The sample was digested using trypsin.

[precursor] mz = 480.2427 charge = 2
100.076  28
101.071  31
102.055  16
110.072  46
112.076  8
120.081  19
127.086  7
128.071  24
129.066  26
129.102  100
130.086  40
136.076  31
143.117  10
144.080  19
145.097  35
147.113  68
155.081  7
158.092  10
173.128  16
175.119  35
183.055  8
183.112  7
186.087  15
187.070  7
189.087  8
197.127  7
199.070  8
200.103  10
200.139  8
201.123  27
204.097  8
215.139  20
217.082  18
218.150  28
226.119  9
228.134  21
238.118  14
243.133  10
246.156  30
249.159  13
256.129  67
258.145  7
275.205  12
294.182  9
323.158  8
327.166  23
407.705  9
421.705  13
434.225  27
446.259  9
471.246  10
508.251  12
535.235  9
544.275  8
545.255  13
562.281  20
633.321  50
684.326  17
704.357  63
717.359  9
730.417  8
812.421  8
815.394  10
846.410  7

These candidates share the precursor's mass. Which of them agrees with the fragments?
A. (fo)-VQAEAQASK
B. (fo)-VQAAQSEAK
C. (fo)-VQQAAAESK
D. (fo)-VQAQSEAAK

Answer: B

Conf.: highly likely
Explained peaks: 147.113 y1+ +K | 218.150 y2+ +A | 434.225 y4+ +SE | 562.281 y5+ +Q | 633.321 y6+ +A | 704.357 y7+ +A | 128.071 b1+ +(fo)-V | 256.129 b2+ +Q | 327.166 b3+ +A | 129.102 y1-H2O+ | 130.086 y1-NH3+ | 200.139 y2-H2O+ | 201.123 y2-NH3+ | 544.275 y5-H2O+ | 545.255 y5-NH3+ | 815.394 y8-NH3+ | 407.705 y8-H2O++ | 238.118 b2-H2O+ | 508.251 b5-H2O+ | 100.076 a1+ | 228.134 a2+ | 189.087 int. SE-CO | 199.070 int. SE-H2O | 200.103 int. QA | 217.082 int. SE | 101.071 immonium Q | 102.055 immonium E